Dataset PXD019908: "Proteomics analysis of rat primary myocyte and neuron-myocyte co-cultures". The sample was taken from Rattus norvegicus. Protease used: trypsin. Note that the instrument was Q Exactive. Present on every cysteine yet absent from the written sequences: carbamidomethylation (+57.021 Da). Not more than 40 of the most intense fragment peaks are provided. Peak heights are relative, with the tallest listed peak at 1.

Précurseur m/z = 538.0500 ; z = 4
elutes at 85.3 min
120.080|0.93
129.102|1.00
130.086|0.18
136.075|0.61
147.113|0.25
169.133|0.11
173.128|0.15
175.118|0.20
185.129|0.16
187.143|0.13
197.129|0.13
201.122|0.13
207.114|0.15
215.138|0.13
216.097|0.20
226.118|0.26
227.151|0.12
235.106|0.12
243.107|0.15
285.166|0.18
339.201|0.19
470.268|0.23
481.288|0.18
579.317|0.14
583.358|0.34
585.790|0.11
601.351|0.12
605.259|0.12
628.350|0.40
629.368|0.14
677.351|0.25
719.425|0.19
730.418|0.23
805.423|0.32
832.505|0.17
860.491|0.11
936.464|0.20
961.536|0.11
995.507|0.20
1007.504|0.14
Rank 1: RQPVFISQVVTEKDFLSR
Posterior probability: 0.90
Modified residues: none
Molecular formula: C97H157N27O28
Calculated monoisotopic mass: 2148.1691 Da
Error: +0.8 ppm
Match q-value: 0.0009
Source protein: Protein transport protein Sec31A (Sec31a, Q9Z2Q1)
Protein positions: 423-440
Organism: Rattus norvegicus
Order not shown by the fragments: R1-Q2, P3-V4, I6-V10, T11-S17
Peaks accounted for:
120.080|0.93 immonium F
129.102|1.00 ?
130.086|0.18 ?
136.075|0.61 ?
147.113|0.25 ?
169.133|0.11 ?
173.128|0.15 ?
175.118|0.20 y1
185.129|0.16 ?
187.143|0.13 ?
197.129|0.13 ?
201.122|0.13 ?
207.114|0.15 ?
215.138|0.13 ?
216.097|0.20 ?
226.118|0.26 ?
227.151|0.12 ?
235.106|0.12 ?
243.107|0.15 ?
285.166|0.18 b2
339.201|0.19 ?
470.268|0.23 ?
481.288|0.18 b4
579.317|0.14 ?
583.358|0.34 ?
585.790|0.11 ?
601.351|0.12 ?
605.259|0.12 ?
628.350|0.40 b5
629.368|0.14 ?
677.351|0.25 ?
719.425|0.19 ?
730.418|0.23 ?
805.423|0.32 b14-H2O^2
832.505|0.17 ?
860.491|0.11 ?
936.464|0.20 ?
961.536|0.11 ?
995.507|0.20 y8
1007.504|0.14 ?